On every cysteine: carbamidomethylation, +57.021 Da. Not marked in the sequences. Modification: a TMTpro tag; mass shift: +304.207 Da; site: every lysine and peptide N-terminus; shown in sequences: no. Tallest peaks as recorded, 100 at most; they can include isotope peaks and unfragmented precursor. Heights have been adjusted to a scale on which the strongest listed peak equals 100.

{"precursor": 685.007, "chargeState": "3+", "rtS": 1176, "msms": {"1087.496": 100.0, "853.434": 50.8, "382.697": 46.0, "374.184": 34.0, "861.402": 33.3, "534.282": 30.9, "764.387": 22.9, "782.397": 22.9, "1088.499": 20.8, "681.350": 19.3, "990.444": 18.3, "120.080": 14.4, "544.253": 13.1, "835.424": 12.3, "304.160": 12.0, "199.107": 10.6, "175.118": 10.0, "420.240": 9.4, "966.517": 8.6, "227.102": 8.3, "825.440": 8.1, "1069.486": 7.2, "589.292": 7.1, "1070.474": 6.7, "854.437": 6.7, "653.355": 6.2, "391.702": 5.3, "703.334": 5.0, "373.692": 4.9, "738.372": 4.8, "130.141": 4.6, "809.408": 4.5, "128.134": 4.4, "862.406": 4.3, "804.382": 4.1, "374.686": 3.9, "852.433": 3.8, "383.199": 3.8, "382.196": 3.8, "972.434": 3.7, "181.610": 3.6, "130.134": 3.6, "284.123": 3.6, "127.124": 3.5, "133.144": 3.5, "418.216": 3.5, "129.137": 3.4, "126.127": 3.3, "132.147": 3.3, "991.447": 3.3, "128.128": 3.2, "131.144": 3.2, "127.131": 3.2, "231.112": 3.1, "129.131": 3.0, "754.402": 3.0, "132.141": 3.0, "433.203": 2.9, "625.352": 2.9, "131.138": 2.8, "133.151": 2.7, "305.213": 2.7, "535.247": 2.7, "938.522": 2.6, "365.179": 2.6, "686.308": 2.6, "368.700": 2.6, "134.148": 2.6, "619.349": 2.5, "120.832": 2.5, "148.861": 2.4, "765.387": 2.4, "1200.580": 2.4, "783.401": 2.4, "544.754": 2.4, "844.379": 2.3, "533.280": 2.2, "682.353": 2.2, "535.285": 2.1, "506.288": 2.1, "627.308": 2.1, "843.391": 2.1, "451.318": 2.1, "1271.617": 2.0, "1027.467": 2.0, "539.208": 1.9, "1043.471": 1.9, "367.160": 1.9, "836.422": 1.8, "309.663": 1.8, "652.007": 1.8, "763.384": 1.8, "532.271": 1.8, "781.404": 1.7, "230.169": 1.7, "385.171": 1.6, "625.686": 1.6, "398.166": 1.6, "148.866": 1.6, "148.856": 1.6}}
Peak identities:
* 120.080 = immonium F
* 126.127 = tag reporter
* 127.124 = tag reporter
* 127.131 = tag reporter
* 128.128 = tag reporter
* 128.134 = tag reporter
* 129.131 = tag reporter
* 129.137 = tag reporter
* 130.134 = tag reporter
* 130.141 = tag reporter
* 131.138 = tag reporter
* 131.144 = tag reporter
* 132.141 = tag reporter
* 132.147 = tag reporter
* 133.144 = tag reporter
* 133.151 = tag reporter
* 134.148 = tag reporter
* 175.118 = y1+
* 199.107 = internal-PE-CO
* 227.102 = internal-PE
* 284.123 = internal-PEG
* 304.160 = y2+
* 305.213 = cleaved tag
* 385.171 = internal-PEGT
* 420.240 = b1+
* 433.203 = y3+
* 506.288 = a2+
* 532.271 = y4+
* 534.282 = b2+
* 535.247 = y10-H2O++
* 535.285 = b2+ isotope
* 544.253 = y10++
* 544.754 = y10++ isotope
* 589.292 = y5+
* 627.308 = y12-H2O++
* 653.355 = a3+
* 681.350 = b3+
* 682.353 = b3+ isotope
* 703.334 = y6+
* 754.402 = a4+
* 764.387 = b4-H2O+
* 765.387 = b4-H2O+ isotope
* 782.397 = b4+
* 783.401 = b4+ isotope
* 804.382 = y7+
* 825.440 = a5+
* 835.424 = b5-H2O+
* 836.422 = b5-H2O+ isotope
* 843.391 = y8-H2O+
* 844.379 = y8-NH3+
* 853.434 = b5+
* 854.437 = b5+ isotope
* 861.402 = y8+
* 862.406 = y8+ isotope
* 938.522 = a6+
* 966.517 = b6+
* 972.434 = y9-H2O+
* 990.444 = y9+
* 991.447 = y9+ isotope
* 1069.486 = y10-H2O+
* 1070.474 = y10-NH3+
* 1087.496 = y10+
* 1088.499 = y10+ isotope
* 1200.580 = y11+
* 1271.617 = y12+
Best hit: DNFTAIPEGTNGVEER [secure, 99%]
Modified residues: only the fixed ones; Monoisotopic mass: 2052.0085 Da; Explained intensity: 77%; Bond coverage: 15 of 15; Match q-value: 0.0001; Source protein: Dihydropyrimidinase-related protein 3 (DPYSL3, Q14195); Species: Homo sapiens; Measured neutral mass: 2051.999 Da

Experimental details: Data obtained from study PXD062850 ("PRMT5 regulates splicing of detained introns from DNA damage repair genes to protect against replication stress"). The sample originates from Homo sapiens. Recorded for this sample: material: Merkel cell carcinoma cells. Protease for the digest: trypsin. Run on Orbitrap Eclipse, fragmented with HCD.